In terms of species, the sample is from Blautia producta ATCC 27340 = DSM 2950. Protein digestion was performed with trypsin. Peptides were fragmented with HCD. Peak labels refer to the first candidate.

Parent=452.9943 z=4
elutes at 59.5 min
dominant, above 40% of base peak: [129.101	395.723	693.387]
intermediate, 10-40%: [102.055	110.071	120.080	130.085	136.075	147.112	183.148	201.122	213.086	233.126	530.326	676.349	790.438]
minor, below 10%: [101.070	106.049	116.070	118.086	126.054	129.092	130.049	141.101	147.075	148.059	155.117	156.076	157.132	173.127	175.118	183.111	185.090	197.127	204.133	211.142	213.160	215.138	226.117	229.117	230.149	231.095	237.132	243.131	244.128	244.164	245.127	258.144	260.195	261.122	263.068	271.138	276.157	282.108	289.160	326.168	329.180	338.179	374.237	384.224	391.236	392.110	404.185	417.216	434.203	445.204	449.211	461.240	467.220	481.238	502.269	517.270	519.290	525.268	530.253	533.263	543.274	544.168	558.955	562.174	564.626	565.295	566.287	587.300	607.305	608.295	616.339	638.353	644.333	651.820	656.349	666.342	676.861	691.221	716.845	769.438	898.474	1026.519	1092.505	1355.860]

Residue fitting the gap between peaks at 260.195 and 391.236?
The separation is 131.041, consistent with methionine (M) at residue mass 131.040.

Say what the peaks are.
y(1) +K (147.112), y(2) +I (260.195), y(3) +M (391.236), y(4) +Q (519.290), y(5) +H (656.349), y(6) +L (769.438), y(7) +E (898.474), y(11)(2+) (676.349), b(2) +VE (229.117), y(1)-H2O (129.101), y(1)-NH3 (130.085), y(4)-NH3 (502.269), a(2) (201.122), imm. Q (101.070), imm. E (102.055), imm. H (110.071)

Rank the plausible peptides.
VETKPDIQELHQMIK
Probability correct: 99%
Likely also present: LPYGVNLK, 2+, precursor 452.27. Ions: b(2) (211.142), y(3) (374.237), y(5) (530.326), b(6) (644.333), y(6) (693.387), y(7) (790.438)